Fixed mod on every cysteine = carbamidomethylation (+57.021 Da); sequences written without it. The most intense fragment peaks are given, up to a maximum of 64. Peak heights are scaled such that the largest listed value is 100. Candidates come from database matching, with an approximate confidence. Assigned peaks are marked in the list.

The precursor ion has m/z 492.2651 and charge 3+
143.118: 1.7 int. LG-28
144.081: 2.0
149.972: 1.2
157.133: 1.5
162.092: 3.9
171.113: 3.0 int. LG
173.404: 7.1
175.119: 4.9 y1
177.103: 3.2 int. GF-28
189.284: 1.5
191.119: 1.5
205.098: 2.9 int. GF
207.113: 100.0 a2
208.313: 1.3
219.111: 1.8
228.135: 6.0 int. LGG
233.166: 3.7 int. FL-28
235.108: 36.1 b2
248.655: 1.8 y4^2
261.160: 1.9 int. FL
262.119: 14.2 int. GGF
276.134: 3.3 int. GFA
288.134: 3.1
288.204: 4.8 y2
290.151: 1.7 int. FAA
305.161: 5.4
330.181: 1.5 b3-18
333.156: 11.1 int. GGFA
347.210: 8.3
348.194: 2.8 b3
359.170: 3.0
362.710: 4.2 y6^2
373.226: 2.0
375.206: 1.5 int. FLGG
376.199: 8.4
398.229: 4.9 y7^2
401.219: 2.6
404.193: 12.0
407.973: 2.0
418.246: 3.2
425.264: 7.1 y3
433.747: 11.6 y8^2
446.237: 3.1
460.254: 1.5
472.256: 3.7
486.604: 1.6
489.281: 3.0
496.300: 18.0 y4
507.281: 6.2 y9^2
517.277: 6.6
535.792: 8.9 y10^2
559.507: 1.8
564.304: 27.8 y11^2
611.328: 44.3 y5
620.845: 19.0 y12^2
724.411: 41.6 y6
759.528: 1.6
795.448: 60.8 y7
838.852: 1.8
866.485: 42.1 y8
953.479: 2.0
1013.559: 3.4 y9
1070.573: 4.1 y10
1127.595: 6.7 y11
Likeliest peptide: SFLGGFAAIDAHLR
Estimated confidence: 99%
Mods: none
Calculated mass: 1473.7728 Da
Precursor mass error: +0.4 ppm
Intensity explained: 84%
Backbone bonds with an ion: 12 of 13
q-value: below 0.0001
Protein match: Glucose-6-phosphate isomerase (pgi, A0A0D8FXW8)
Protein's organism: Ferrimicrobium acidiphilum
Residues the ladder does not order: S1-F2

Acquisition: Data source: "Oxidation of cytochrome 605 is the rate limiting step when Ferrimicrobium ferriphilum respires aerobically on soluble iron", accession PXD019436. Biological source: Ferrimicrobium acidiphilum DSM 19497. Sample conditions: strain: DSM 19497; material: cells. The proteins had been digested by trypsin. MS instrument: Orbitrap Fusion | fragmentation: HCD.